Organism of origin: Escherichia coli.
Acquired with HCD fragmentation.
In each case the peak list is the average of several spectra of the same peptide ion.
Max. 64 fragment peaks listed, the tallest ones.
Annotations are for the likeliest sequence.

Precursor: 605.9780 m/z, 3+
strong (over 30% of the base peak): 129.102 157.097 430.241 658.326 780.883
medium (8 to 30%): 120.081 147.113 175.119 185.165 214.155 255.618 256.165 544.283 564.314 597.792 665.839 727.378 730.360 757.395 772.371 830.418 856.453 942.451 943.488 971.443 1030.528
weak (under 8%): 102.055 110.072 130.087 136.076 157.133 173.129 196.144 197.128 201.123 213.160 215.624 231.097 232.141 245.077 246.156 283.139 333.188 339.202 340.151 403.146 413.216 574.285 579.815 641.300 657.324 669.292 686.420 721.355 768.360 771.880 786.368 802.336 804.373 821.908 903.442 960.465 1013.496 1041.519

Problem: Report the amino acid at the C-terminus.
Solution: R (arginine).

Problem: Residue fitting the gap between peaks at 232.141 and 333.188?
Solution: A gap of 101.047 fits threonine (T), residue mass 101.048.

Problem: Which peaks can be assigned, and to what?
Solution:
y1 +R 175.12
y2 +G 232.14
y3 +T 333.19
y4 +P 430.24
y4++ 215.62
y5 +N 544.28
y7 +VN 757.40
y9 +SV 943.49
y10 +S 1030.53
y13++ +GDK 665.84
y14++ +E 730.36
y15++ +T 780.88
y16++ +V 830.42
b1 +[Carbamyl]-I 157.10
b2 +V 256.17
b9 960.47
y4-NH3 413.22
y6-NH3 641.30
y10-NH3 1013.50
y13-NH3++ 657.32
y14-H2O++ 721.36
y15-H2O++ 771.88
y15-NH3++ 772.37
y16-NH3++ 821.91
b3-H2O 339.20
b9-H2O 942.45
b10-H2O 1041.52
a1 129.10
internal VT-CO 173.13
internal VT 201.12
internal TE 231.10
internal TEGD 403.15
imm(E) 102.06

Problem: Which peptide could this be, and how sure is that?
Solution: [Carbamyl]-IVTEGDKSSVVNNPTGR [very strong]

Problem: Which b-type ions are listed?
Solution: b1, b2 and b9.

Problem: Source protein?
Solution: Stationary-phase-induced ribosome-associated protein (sra, P68191), residues 23 to 39.

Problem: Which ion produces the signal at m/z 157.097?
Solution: The ion at m/z 157.097 is b1, corresponding to the first residue (I), charge 1+.